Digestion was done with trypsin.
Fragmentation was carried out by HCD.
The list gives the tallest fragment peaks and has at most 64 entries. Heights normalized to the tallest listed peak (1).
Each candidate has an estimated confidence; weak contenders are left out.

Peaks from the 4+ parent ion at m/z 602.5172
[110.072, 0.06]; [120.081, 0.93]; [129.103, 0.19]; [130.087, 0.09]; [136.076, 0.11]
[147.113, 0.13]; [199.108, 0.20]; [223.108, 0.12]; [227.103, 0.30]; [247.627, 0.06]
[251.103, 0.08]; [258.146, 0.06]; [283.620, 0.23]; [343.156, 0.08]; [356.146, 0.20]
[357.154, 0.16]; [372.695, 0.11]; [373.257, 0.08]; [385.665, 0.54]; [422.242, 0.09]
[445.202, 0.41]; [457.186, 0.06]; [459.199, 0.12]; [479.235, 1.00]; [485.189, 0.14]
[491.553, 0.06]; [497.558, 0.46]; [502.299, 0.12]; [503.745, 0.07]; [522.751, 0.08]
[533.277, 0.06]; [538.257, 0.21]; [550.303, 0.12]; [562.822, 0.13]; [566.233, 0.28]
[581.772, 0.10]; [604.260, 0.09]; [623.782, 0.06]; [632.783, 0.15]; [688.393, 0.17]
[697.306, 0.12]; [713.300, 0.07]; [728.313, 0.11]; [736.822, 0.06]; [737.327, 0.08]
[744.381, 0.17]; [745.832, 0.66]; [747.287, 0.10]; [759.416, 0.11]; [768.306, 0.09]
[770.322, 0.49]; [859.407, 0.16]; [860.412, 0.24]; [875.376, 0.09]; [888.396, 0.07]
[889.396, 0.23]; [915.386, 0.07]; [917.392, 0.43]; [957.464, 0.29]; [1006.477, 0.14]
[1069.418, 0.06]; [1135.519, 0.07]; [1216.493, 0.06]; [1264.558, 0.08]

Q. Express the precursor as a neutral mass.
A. 2406.040 Da [(m/z − 1.00728) × 4].

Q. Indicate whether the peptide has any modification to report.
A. Yes, this peptide carries acetylation on the N-terminus.

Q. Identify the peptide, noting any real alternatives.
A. [+42.0106]-DRHDFGFPEEEFDGHQFQK
Probability: 99%
Alternatives: none

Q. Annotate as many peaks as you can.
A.
immonium H 110.07
immonium F 120.08
y1-18 129.10
y1-17 130.09
y1 147.11
internal-PE-28 199.11
internal-PE 227.10
y2-17 258.15
b4^2 283.62
internal-PEE 356.15
b5^2 357.15
y6^2 372.70
b6^2 385.67
y3 422.24
internal-HDFG 457.19
b7^2 459.20
internal-PEEE 485.19
y12^3 497.56
y8^2 503.75
y4-17 533.28
y4 550.30
b4 566.23
y10-18^2 623.78
y10^2 632.78
y11^2 697.31
b5 713.30
y12-18^2 736.82
y12-18^2 isotope 737.33
y6 744.38
y12^2 745.83
internal-PEEEFD 747.29
b6 770.32
y7 859.41
a7 889.40
b7 917.39
y8 1006.48
y9 1135.52
y10 1264.56

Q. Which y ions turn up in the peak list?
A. y1, y3, y4, y6, y7, y8, y9, y10, y11 and y12.

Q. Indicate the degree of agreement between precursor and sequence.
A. The theoretical m/z is 602.5148, which gives an error of +4.0 ppm.